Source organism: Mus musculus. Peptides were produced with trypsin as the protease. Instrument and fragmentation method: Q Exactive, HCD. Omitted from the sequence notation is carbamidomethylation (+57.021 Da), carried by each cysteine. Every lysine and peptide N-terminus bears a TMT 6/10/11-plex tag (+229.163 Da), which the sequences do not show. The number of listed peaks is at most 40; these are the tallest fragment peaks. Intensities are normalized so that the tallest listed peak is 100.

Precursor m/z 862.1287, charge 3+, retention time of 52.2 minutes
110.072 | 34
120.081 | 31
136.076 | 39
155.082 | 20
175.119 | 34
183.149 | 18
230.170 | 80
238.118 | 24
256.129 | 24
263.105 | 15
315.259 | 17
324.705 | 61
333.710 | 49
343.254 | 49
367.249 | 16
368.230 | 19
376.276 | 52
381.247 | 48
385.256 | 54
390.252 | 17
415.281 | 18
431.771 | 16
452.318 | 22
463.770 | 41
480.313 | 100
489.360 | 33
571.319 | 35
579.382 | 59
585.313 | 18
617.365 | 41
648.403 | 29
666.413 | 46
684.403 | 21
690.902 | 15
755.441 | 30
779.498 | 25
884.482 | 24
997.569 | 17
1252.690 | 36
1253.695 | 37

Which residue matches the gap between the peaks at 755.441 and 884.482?
Peak-to-peak difference 129.041; matches glutamate (E), residue mass 129.043.

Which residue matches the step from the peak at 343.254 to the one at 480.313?
The interval measures 137.059 and matches histidine (H), residue mass 137.059.

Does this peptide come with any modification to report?
Yes, record oxidation on M6.

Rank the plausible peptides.
LHVSLM(ox)ENYPGTLEALGEPIR
Estimated confidence: firm

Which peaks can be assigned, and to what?
110.072 is imm H, 136.076 is imm Y, 155.082 is PG internal, 175.119 is y1, 230.170 is whole tag, 238.118 is PGT-H2O internal, 256.129 is PGT internal, 315.259 is a1, 324.705 is b4-H2O²⁺, 333.710 is b4²⁺, 343.254 is b1, 368.230 is y3-NH3, 381.247 is b5-H2O²⁺, 385.256 is y3, 390.252 is b5²⁺, 452.318 is a2, 463.770 is b6²⁺, 480.313 is b2, 571.319 is y5, 579.382 is b3, 585.313 is b8²⁺, 648.403 is b4-H2O, 666.413 is b4, 684.403 is y6, 755.441 is y7, 779.498 is b5, 884.482 is y8, 997.569 is y9, 1252.690 is y12, 1253.695 is y12+i